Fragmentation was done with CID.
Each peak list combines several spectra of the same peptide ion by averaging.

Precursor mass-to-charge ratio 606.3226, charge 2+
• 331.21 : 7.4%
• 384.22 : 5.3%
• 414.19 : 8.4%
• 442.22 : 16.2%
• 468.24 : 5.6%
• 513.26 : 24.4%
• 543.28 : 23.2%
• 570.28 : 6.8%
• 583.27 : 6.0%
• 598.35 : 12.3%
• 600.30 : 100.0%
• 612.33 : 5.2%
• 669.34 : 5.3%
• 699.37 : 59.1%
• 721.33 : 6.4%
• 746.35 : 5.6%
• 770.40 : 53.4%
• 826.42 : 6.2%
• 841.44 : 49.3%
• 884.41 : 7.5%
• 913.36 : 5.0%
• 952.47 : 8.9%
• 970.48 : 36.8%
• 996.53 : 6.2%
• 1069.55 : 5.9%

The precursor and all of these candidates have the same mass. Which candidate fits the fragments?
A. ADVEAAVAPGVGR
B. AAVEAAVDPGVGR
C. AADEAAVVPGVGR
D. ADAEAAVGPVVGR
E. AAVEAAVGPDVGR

Candidate E.

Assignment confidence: 99%
Peaks accounted for: 331.21 y3, 442.22 b5, 513.26 b6, 543.28 y5, 583.27 y6-NH3, 600.30 y6, 612.33 b7, 669.34 b8, 699.37 y7, 770.40 y8, 841.44 y9, 952.47 y10-H2O, 970.48 y10, 1069.55 y11